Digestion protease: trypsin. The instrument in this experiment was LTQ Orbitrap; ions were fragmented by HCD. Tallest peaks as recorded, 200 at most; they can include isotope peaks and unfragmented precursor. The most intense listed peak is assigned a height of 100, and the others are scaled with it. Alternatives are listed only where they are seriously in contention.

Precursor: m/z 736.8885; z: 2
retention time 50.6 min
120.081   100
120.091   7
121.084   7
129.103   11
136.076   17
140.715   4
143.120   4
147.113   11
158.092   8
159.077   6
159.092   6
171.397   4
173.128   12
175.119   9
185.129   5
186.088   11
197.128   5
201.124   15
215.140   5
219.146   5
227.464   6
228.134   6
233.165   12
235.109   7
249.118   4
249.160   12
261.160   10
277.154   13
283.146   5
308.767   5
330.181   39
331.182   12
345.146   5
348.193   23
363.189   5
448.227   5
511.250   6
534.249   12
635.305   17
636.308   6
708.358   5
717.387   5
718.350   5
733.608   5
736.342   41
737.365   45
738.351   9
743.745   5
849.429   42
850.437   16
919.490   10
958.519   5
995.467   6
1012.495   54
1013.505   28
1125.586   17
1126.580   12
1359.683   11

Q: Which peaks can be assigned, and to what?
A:
y1: 147.113
y3: 363.189
y5: 534.249
y6: 635.305
y8: 849.429
y9: 1012.495
y10: 1125.586
y12: 1359.683
b2: 201.124
b3: 348.193
y1-H2O: 129.103
y9-NH3: 995.467
b3-H2O: 330.181
a2: 173.128
int(TG): 159.077
int(LT-H2O): 197.128
int(LT): 215.140
int(FL-CO): 233.165
int(SF): 235.109
int(LY-CO): 249.160
int(FL): 261.160
int(LY): 277.154
imm F: 120.081
imm Y: 136.076
imm F M+1: 121.084
b3-H2O M+1: 331.182
y6 M+1: 636.308
y8 M+1: 850.437
y9 M+1: 1013.505
y10 M+1: 1126.580

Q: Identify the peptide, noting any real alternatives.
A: LSFLYLTTGNTDK
Confidence: 0.99

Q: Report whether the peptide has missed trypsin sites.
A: None.